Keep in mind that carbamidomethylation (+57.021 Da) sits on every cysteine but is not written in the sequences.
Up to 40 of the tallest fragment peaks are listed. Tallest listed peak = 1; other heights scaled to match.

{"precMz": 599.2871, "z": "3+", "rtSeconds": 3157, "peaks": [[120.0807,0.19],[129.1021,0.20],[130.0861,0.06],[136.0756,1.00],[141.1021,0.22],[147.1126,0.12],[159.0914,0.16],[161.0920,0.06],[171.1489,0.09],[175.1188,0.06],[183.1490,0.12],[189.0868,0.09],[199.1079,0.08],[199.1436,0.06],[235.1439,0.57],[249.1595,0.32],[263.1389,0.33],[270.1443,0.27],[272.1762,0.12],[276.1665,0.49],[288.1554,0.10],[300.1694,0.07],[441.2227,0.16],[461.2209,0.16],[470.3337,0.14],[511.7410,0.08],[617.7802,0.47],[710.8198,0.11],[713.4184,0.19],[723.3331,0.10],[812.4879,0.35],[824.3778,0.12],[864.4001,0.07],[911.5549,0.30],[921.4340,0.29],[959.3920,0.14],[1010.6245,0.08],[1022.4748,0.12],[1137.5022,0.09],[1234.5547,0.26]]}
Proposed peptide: YVIWPDGTTEKDDTR (98%)
Formula: C79H118N20O28 | Theoretical neutral mass: 1794.8424 Da | Precursor mass error: -1.7 ppm | Protein: EDD domain protein, DegV family (Ferpe_0426, H9UAM3) | Measured neutral mass: 1794.839 Da | Specificity: one end was not made by the enzyme
Labelled peaks:
* 136.0756 = immonium Y
* 159.0914 = immonium W
* 175.1188 = y1
* 235.1439 = a2
* 263.1389 = b2
* 272.1762 = internal IW-CO
* 276.1665 = y2
* 300.1694 = internal IW
* 511.7410 = y9 2+
* 617.7802 = y11 2+
* 710.8198 = y12 2+
* 864.4001 = y7
* 1022.4748 = y9
* 1137.5022 = y10
* 1234.5547 = y11

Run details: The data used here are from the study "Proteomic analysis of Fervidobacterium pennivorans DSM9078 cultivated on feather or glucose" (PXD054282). Sample organism: Fervidobacterium pennivorans DSM 9078. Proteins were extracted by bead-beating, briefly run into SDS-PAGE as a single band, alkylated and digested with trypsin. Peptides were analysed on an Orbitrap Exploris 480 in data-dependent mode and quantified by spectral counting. Conditions of this sample: strain: DSM 9078; genome: CP003260. The sample was digested using trypsin. Instrument of acquisition: Orbitrap Exploris 480.